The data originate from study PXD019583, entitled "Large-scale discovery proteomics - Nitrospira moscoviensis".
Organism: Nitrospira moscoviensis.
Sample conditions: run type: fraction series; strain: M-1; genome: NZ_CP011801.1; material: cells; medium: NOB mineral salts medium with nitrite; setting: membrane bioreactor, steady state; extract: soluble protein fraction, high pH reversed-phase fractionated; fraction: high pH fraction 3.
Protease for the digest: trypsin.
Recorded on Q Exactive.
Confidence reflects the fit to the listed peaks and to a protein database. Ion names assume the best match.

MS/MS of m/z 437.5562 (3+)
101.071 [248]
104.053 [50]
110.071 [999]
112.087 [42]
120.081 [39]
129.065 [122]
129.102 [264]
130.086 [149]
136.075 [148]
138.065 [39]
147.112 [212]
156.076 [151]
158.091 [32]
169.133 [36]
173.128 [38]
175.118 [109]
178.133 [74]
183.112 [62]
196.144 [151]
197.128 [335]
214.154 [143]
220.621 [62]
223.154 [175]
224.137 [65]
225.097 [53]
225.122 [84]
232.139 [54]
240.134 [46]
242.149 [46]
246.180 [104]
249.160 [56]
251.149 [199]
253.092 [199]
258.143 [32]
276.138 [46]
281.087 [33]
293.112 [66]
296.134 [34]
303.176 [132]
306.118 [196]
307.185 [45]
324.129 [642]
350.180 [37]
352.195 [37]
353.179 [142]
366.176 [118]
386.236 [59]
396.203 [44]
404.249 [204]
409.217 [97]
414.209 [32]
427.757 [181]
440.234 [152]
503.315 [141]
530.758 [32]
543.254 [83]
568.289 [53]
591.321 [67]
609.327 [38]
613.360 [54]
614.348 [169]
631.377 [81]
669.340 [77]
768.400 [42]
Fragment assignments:
y1: 175.118
y2: 232.139
y3: 303.176
y4: 440.234
y4 2+: 220.621
y5: 568.289
y6: 669.340
y7: 768.400
y9 2+: 530.758
b2: 251.149
b3: 414.209
b4: 543.254
y1-NH3: 158.091
y5-NH3 2+: 276.138
b3-H2O: 396.203
a2: 223.154
imm Q: 101.071
imm H: 110.071
imm R-NH3: 112.087
imm Y: 136.075
Matches:
#1 HLYEVTQHAGR [almost certain, 99%]
Mods: none | Molecular formula: C57H87N19O17 | Calculated mass: 1309.6527 Da | Precursor mass error: -4.5 ppm | Matched intensity: 36% | From protein: Archease domain-containing protein (NITMOv2_3248, A0A0K2GFA8) | Position in protein: 125-135 | Organism: Nitrospira moscoviensis